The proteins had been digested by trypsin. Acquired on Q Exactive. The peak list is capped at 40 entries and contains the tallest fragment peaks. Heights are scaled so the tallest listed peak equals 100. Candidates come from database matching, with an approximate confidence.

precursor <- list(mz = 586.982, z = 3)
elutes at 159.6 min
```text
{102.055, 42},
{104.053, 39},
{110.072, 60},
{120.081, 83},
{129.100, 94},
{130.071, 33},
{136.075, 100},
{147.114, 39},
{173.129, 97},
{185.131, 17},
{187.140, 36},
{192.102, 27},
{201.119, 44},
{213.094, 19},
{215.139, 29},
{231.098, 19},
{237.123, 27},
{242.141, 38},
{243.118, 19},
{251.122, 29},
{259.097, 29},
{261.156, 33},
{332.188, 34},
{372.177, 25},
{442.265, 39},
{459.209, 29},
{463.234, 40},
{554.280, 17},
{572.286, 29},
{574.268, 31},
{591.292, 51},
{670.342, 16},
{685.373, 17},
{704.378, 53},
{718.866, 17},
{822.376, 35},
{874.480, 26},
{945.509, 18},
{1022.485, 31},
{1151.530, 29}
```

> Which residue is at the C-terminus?
Lysine (K)

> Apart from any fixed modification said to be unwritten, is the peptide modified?
No, there is none to report.

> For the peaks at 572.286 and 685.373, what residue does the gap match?
Observed 113.087, residue mass 113.084, matched to leucine or isoleucine (L/I).

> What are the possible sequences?
TVEELLEAGLIQMANK (99%)

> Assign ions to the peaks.
173.13: a(2), 704.38: y(6), 591.29: y(5), 102.06: immonium E, 463.23: y(4), 104.05: immonium M, 147.11: y(1), 332.19: y(3), 261.16: y(2), 574.27: y(5)-NH3, 572.29: b(5), 459.21: b(4), 874.48: y(8), 372.18: int. EEL, 945.51: y(9), 685.37: b(6), 554.28: b(5)-H2O

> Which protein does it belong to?
Kinectin (KTN1, Q90631), residues 749 to 764.

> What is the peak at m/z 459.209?
m/z 459.209 is labelled b(4), which refers to the first 4 residues (TVEE), charge 1+.